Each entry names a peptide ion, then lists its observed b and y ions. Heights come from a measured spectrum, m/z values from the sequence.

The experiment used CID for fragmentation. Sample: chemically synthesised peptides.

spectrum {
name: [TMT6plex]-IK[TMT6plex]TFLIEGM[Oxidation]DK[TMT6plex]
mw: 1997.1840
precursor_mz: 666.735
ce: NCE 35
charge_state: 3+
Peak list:
  376.276[36] <y1>
  474.818[29] <b4²⁺>
  491.303[14] <y2>
  531.360[71] <b5²⁺>
  587.902[79] <b6²⁺>
  638.338[43] <y3>
  652.423[100] <b7²⁺>
  680.934[21] <b8²⁺>
  695.360[21] <y4>
  811.965[21] <b10²⁺>
  824.402[14] <y5>
  937.486[7] <y6>
  1174.796[7] <b6>
}

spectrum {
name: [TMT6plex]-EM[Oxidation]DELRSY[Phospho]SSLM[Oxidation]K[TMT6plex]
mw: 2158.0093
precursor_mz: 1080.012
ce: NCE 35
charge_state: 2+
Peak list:
  359.213[12] <b1>
  376.276[24] <y1>
  506.248[5] <b2>
  523.311[9] <y2>
  621.275[100] <b3>
  636.395[9] <y3>
  648.815[2] <y8²⁺>
  675.286[2] <b8²⁺>
  705.357[7] <y9²⁺>
  723.427[11] <y4>
  750.318[25] <b4>
  762.318[3] <b10²⁺>
  769.878[8] <y10²⁺>
  810.459[11] <y5>
  818.860[9] <b11²⁺>
  827.391[5] <y11²⁺>
  863.402[11] <b5>
  892.378[9] <b12²⁺>
  900.909[22] <y12²⁺>
  1019.503[27] <b6>
  1053.489[14] <y6>
  1106.535[2] <b7>
  1140.521[18] <y7>
  1296.622[8] <y8>
  1349.565[3] <b8>
  1409.706[19] <y9>
  1436.597[2] <b9>
  1523.629[2] <b10>
  1538.749[53] <y10>
  1636.713[12] <b11>
  1653.776[5] <y11>
  1783.748[9] <b12>
  1800.811[4] <y12>
}

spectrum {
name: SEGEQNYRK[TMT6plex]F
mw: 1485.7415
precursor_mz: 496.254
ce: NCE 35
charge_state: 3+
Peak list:
  217.082[8] <b2>
  340.226[2] <y3²⁺>
  421.758[2] <y4²⁺>
  478.779[11] <y5²⁺>
  482.710[1] <b8²⁺>
  542.809[7] <y6²⁺>
  607.330[4] <y7²⁺>
  635.841[100] <y8²⁺>
  661.339[1] <b9²⁺>
  700.362[1] <y9²⁺>
}

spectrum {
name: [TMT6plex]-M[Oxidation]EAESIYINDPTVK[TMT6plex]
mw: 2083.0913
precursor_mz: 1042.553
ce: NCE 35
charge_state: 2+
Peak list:
  376.276[10] <y1>
  377.206[2] <b1>
  475.344[3] <y2>
  506.248[2] <b2>
  576.392[2] <y3>
  577.285[1] <b3>
  673.445[100] <y4>
  706.328[4] <b4>
  788.472[4] <y5>
  793.360[3] <b5>
  902.514[9] <y6>
  906.444[10] <b6>
  1015.599[7] <y7>
  1069.507[7] <b7>
  1178.662[15] <y8>
  1182.591[7] <b8>
  1291.746[3] <y9>
  1296.634[4] <b9>
  1378.778[5] <y10>
  1411.661[47] <b10>
  1507.821[2] <y11>
  1578.858[2] <y12>
  1707.900[1] <y13>
  1708.830[3] <b13>
}

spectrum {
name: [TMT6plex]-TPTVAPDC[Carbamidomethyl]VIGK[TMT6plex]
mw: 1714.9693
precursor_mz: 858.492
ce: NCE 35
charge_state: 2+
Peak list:
  331.218[31] <b1>
  376.276[32] <y1>
  433.297[31] <y2>
  509.284[6] <y7²⁺>
  529.318[17] <b3>
  544.802[10] <y8²⁺>
  546.381[33] <y3>
  628.387[39] <b4>
  644.860[2] <y10²⁺>
  645.450[7] <y4>
  693.387[9] <y11²⁺>
  699.424[57] <b5>
  796.477[2] <b6>
  805.480[57] <y5>
  911.504[38] <b7>
  920.507[8] <y6>
  1017.560[100] <y7>
  1071.534[7] <b8>
  1088.597[64] <y8>
  1170.603[12] <b9>
  1187.666[18] <y9>
  1283.687[8] <b10>
  1288.713[3] <y10>
  1340.708[10] <b11>
  1385.766[69] <y11>
}

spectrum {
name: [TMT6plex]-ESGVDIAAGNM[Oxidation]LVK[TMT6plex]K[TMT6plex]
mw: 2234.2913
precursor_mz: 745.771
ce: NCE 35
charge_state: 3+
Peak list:
  376.276[50] <y1>
  717.362[100] <b5>
  733.534[50] <y2>
  759.976[100] <y10²⁺>
  930.519[50] <b14²⁺>
  939.050[50] <y14²⁺>
}

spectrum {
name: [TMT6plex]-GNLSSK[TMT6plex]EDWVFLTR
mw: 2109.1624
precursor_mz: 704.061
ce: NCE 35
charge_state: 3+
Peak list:
  276.167[1] <y2>
  287.192[1] <b1>
  389.251[1] <y3>
  401.235[4] <b2>
  514.319[4] <b3>
  523.324[5] <b6²⁺>
  536.319[4] <y4>
  587.845[10] <b7²⁺>
  601.351[3] <b4>
  635.388[4] <y5>
  645.359[100] <b8²⁺>
  688.383[4] <b5>
  711.901[1] <y9²⁺>
  738.398[18] <b9²⁺>
  755.417[5] <y10²⁺>
  787.933[22] <b10²⁺>
  798.933[7] <y11²⁺>
  821.467[58] <y6>
  855.475[5] <y12²⁺>
  861.467[30] <b11²⁺>
  912.496[5] <y13²⁺>
  918.009[7] <b12²⁺>
  936.494[6] <y7>
  968.533[20] <b13²⁺>
  1065.536[2] <y8>
}

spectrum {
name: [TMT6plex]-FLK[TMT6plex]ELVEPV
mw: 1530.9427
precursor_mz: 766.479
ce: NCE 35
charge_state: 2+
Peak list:
  377.239[1] <b1>
  488.815[9] <b4²⁺>
  545.357[14] <b5²⁺>
  594.891[27] <b6²⁺>
  659.413[100] <b7²⁺>
  707.939[7] <b8²⁺>
  976.623[1] <b4>
  1089.707[2] <b5>
  1188.776[6] <b6>
  1317.818[7] <b7>
}

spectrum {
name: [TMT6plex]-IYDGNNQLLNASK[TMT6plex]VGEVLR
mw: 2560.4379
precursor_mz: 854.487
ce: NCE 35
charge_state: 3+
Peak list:
  288.203[1] <y2>
  343.254[12] <b1>
  387.271[7] <y3>
  506.318[9] <b2>
  515.335[2] <y7²⁺>
  516.314[1] <y4>
  558.851[6] <y8²⁺>
  573.336[12] <y5>
  594.369[7] <y9²⁺>
  621.345[61] <b3>
  651.391[10] <y10²⁺>
  672.404[9] <y6>
  678.366[3] <b4>
  707.933[6] <y11²⁺>
  764.475[5] <y12²⁺>
  792.409[7] <b5>
  828.504[5] <y13²⁺>
  885.525[5] <y14²⁺>
  906.452[5] <b6>
  942.547[2] <y15²⁺>
  945.528[14] <b13²⁺>
  971.058[100] <y16²⁺>
  995.062[14] <b14²⁺>
  1023.573[4] <b15²⁺>
  1028.571[12] <y17²⁺>
  1029.662[7] <y7>
  1034.510[10] <b7>
  1088.094[26] <b16²⁺>
  1110.103[46] <y18²⁺>
  1116.694[8] <y8>
  1137.628[14] <b17²⁺>
  1147.594[7] <b8>
  1187.731[6] <y9>
  1194.170[36] <b18²⁺>
  1260.679[5] <b9>
  1301.774[11] <y10>
  1374.721[2] <b10>
  1414.858[6] <y11>
  1445.759[2] <b11>
  1527.942[2] <y12>
  1532.791[1] <b12>
}

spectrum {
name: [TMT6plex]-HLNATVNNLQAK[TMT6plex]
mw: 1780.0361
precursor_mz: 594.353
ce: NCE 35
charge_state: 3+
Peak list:
  288.189[5] <y3²⁺>
  297.682[2] <b3²⁺>
  333.200[2] <b4²⁺>
  344.731[5] <y4²⁺>
  367.229[2] <b1>
  376.276[47] <y1>
  383.724[4] <b5²⁺>
  401.753[3] <y5²⁺>
  433.258[5] <b6²⁺>
  447.313[87] <y2>
  458.774[7] <y6²⁺>
  480.313[3] <b2>
  490.280[20] <b7²⁺>
  508.309[2] <y7²⁺>
  547.301[65] <b8²⁺>
  558.832[6] <y8²⁺>
  575.371[100] <y3>
  603.843[83] <b9²⁺>
  651.372[3] <y10²⁺>
  665.393[4] <b4>
  667.873[67] <b10²⁺>
  688.456[13] <y4>
  703.391[2] <b11²⁺>
  766.441[8] <b5>
  802.498[6] <y5>
  865.509[14] <b6>
  916.541[6] <y6>
  979.552[5] <b7>
  1093.595[2] <b8>
  1206.679[4] <b9>
}

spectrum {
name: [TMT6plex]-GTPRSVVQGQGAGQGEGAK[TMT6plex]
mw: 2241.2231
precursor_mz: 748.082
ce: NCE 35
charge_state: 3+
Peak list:
  287.192[3] <b1>
  321.200[14] <b4²⁺>
  345.703[3] <y5²⁺>
  364.716[7] <b5²⁺>
  376.276[29] <y1>
  388.239[10] <b2>
  438.243[5] <y7²⁺>
  447.313[9] <y2>
  463.785[9] <b7²⁺>
  485.292[2] <b3>
  502.272[5] <y9²⁺>
  504.334[71] <y3>
  527.814[14] <b8²⁺>
  556.325[9] <b9²⁺>
  566.301[3] <y10²⁺>
  594.812[7] <y11²⁺>
  620.354[36] <b10²⁺>
  633.377[26] <y4>
  641.393[16] <b4>
  648.865[41] <b11²⁺>
  658.841[7] <y12²⁺>
  684.383[74] <b12²⁺>
  690.398[100] <y5>
  708.376[24] <y13²⁺>
  712.894[57] <b13²⁺>
  728.425[22] <b5>
  757.910[5] <y14²⁺>
  776.923[74] <b14²⁺>
  801.426[7] <y15²⁺>
  805.434[12] <b15²⁺>
  818.457[12] <y6>
  827.494[7] <b6>
  869.955[97] <b16²⁺>
  875.478[41] <y7>
  898.466[17] <b17²⁺>
  926.562[14] <b7>
  928.003[12] <y17²⁺>
  933.985[34] <b18²⁺>
  946.516[14] <y8>
  978.527[5] <y18²⁺>
  1003.537[22] <y9>
  1054.621[7] <b8>
  1111.642[3] <b9>
  1188.617[9] <y11>
  1239.701[9] <b10>
  1367.759[5] <b12>
  1424.781[2] <b13>
  1514.812[2] <y14>
}

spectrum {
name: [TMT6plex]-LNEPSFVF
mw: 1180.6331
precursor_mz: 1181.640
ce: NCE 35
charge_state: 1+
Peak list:
  343.254[3] <b1>
  412.223[1] <y3>
  457.297[13] <b2>
  586.340[64] <b3>
  596.308[4] <y5>
  683.393[5] <b4>
  725.350[1] <y6>
  770.425[13] <b5>
  917.493[72] <b6>
  1016.561[100] <b7>
}

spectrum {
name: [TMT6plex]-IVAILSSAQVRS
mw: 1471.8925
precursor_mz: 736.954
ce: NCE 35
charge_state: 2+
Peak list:
  262.151[1] <y2>
  343.254[48] <b1>
  361.219[2] <y3>
  367.693[1] <y7²⁺>
  442.323[41] <b2>
  489.278[4] <y4>
  513.360[69] <b3>
  560.315[8] <y5>
  626.444[70] <b4>
  647.347[21] <y6>
  684.432[71] <b11²⁺>
  739.528[9] <b5>
  826.560[16] <b6>
  847.463[57] <y8>
  913.592[3] <b7>
  960.547[42] <y9>
  984.629[3] <b8>
  1031.584[75] <y10>
  1112.688[13] <b9>
  1130.653[100] <y11>
  1211.756[4] <b10>
}